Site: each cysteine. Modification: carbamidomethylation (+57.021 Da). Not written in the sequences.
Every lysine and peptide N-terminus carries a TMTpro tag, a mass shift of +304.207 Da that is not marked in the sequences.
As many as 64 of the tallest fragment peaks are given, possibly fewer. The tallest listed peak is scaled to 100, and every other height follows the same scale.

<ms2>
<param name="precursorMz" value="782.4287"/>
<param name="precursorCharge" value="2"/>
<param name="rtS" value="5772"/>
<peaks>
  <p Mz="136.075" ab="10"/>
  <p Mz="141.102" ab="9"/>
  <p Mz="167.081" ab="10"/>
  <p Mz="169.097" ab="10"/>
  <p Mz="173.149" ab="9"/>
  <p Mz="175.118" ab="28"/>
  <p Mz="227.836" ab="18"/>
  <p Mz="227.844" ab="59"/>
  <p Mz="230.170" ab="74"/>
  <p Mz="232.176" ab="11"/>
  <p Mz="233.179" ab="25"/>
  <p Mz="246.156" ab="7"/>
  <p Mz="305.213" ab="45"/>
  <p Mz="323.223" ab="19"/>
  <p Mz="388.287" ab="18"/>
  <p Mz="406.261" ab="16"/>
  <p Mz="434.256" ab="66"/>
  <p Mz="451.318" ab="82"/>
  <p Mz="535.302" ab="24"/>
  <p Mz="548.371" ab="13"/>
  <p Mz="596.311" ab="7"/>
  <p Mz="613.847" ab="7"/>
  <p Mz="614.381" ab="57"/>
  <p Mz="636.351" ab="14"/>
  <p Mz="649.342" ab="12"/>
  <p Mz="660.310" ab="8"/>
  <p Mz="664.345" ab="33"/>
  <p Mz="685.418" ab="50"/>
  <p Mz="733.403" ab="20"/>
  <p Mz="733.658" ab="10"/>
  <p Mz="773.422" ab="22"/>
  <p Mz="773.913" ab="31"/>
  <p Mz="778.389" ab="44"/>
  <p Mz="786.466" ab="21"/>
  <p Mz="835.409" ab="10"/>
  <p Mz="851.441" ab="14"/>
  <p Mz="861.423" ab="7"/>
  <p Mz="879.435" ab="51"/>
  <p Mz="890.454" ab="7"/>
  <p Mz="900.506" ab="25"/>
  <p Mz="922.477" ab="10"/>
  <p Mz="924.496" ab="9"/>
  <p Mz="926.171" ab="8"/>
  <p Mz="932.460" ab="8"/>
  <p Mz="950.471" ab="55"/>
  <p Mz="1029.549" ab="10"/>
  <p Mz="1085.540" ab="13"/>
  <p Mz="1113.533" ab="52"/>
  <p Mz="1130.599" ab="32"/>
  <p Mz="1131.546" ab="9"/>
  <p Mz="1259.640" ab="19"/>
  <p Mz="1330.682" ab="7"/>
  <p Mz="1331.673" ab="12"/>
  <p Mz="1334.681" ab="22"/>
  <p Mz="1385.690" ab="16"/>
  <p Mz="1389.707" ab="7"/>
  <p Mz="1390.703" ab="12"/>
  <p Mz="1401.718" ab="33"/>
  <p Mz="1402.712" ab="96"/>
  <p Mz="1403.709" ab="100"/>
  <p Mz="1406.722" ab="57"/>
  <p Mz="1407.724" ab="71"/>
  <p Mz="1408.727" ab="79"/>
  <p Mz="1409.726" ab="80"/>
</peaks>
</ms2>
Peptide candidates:
* ETENTAYK [0.99]
Formula: C56[13C]14H112N12[15N]4O23
Share of listed intensity explained: 44%
Backbone bonds with an ion: 7 of 7
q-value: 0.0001
Species: Homo sapiens
Residues the ladder does not order: none
Ion assignments: 451.32 [y(1)] | 434.26 [b(1)] | 614.38 [y(2)] | 950.47 [b(6)] | 1113.53 [b(7)] | 879.44 [b(5)] | 685.42 [y(3)] | 305.21 [cleaved tag] | 778.39 [b(4)] | 664.35 [b(3)] | 1130.60 [y(7)] | 773.91 [prec-NH3²⁺] | 900.51 [y(5)] | 535.30 [b(2)] | 773.42 [prec-H2O²⁺] | 786.47 [y(4)] | 406.26 [a(1)] | 636.35 [a(3)] | 851.44 [a(5)] | 1085.54 [a(7)] | 136.08 [immonium Y] | 922.48 [a(6)] | 1029.55 [y(6)] | 932.46 [b(6)-H2O] | 861.42 [b(5)-H2O]

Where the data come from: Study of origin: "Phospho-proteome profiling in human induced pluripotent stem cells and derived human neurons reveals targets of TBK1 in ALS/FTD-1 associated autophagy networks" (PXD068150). The sample was obtained from Homo sapiens. Experimental condition: method: TMTpro 18-plex, Orbitrap HCD MS2. The enzyme used for digestion was trypsin. The technique used to fragment the peptides was HCD.